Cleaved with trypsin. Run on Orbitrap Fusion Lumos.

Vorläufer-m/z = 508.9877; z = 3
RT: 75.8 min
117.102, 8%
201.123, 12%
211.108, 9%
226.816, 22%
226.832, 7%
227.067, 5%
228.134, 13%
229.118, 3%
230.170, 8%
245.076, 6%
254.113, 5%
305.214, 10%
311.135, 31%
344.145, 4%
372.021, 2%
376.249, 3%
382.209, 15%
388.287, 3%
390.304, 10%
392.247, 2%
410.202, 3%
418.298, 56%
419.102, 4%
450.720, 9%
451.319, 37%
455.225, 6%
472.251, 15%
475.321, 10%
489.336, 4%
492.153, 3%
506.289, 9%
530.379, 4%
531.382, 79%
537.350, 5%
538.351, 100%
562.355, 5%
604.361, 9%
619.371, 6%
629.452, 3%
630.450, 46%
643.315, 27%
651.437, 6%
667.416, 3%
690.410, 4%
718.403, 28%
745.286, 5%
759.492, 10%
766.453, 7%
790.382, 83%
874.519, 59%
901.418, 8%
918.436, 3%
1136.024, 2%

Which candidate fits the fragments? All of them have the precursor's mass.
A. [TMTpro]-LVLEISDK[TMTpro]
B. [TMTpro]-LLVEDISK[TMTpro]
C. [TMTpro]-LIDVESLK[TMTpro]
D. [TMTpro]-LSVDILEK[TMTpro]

[TMTpro]-LLVEDISK[TMTpro], candidate B.

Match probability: 99%
Identified fragments: 201.123 = IS internal, 211.108 = VE-H2O internal, 227.067 = ED-H2O internal, 229.118 = VE internal, 245.076 = ED internal, 305.214 = tag ion, 344.145 = VED internal, 390.304 = a1, 418.298 = b1, 451.319 = y1, 531.382 = b2, 538.351 = y2, 630.450 = b3, 651.437 = y3, 759.492 = b4, 874.519 = b5